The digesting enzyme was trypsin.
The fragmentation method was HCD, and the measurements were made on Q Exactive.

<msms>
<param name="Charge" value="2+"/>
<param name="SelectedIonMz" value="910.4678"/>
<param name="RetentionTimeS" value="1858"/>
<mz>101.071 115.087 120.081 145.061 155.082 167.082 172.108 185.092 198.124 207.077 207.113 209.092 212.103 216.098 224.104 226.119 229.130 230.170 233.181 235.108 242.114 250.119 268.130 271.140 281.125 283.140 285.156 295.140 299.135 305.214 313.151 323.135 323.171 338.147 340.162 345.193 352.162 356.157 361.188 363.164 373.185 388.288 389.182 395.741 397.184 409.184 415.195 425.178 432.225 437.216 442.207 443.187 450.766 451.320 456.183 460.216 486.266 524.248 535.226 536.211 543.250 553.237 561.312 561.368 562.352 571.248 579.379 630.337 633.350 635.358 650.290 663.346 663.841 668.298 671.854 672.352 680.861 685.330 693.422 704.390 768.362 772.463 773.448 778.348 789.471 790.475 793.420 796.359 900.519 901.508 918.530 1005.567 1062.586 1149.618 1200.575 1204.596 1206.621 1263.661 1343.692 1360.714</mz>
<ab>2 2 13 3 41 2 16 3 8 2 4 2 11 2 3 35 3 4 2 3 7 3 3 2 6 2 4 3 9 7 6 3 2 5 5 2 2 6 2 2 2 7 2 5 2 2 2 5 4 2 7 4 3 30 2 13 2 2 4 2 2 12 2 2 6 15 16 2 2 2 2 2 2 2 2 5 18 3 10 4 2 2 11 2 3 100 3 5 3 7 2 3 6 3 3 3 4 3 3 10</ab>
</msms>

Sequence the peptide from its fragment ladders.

The neutral mass of the precursor (m/z 910.4678, 2+) is 1818.921 Da.

y series | from C-terminus | start H2O + H+ (19.018):
y1 451.320: +432.302 = K(+304.21)
y2 579.379: +128.059 = Q
y3 693.422: +114.043 = N
y4 790.475: +97.053 = P
y5 918.530: +128.055 = Q
y6 1005.567: +87.037 = S
y7 1062.586: +57.019 = G
y8 1149.618: +87.032 = S
y 1263.661: +114.043 = possibly N, or G + G
y 1360.714: +97.053 = P
Subtracting the last y ion from MH+: 459.21 = an unresolved gap

Take a proton (1.007) as the start and read the b series from the N-terminus:
b2 235.108: +234.101 = a gap consistent with A + Y, or F + S, or H + P
b4 389.182: +154.074 = a gap consistent with G + P
b5 460.216: +71.034 = A

Combined: [gap 234.101][gap 154.074]AP[gap 114.043]SGSQPNQK[TMTpro]. These steps give only the mass of each gap.

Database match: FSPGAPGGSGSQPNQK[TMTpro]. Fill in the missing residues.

234.101: FS, 234.100 by calculation
154.074: PG, 154.074 by calculation
114.043: GG, 114.043 by calculation
Calculated mass 1818.919 Da; observed 1818.921 Da.

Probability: 0.99
Marked peaks: imm. Q = 101.071, imm. F = 120.081, internal GS = 145.061, internal PG = 155.082, internal SP-H2O = 167.082, internal SP = 185.092, internal QP-CO = 198.124, a2 = 207.113, internal PN = 212.103, internal SQ = 216.098, internal SPG-H2O = 224.104, internal QP = 226.119, b2 = 235.108, internal SPG = 242.114, internal GAPG = 283.140, internal SQP-H2O = 295.140, internal PGGS = 299.135, cleaved tag = 305.214, internal SQP = 313.151, internal PGAP = 323.171, internal QPN = 340.162, internal PGGSG = 356.157, a4 = 361.188, b4 = 389.182, a5 = 432.225, internal PGAPGG = 437.216, b5-H2O = 442.207, internal PGGSGS = 443.187, y1 = 451.320, b5 = 460.216, y2-H2O = 561.368, y2-NH3 = 562.352, y2 = 579.379, y11-H2O 2+ = 671.854, y11-NH3 2+ = 672.352, y11 2+ = 680.861, y3 = 693.422, y4-H2O = 772.463, y4-NH3 = 773.448, y4 = 790.475, y14 2+ = 793.420, y5-NH3 = 901.508, y5 = 918.530, y6 = 1005.567, y7 = 1062.586, y8 = 1149.618, y10 = 1263.661, y11-NH3 = 1343.692, y11 = 1360.714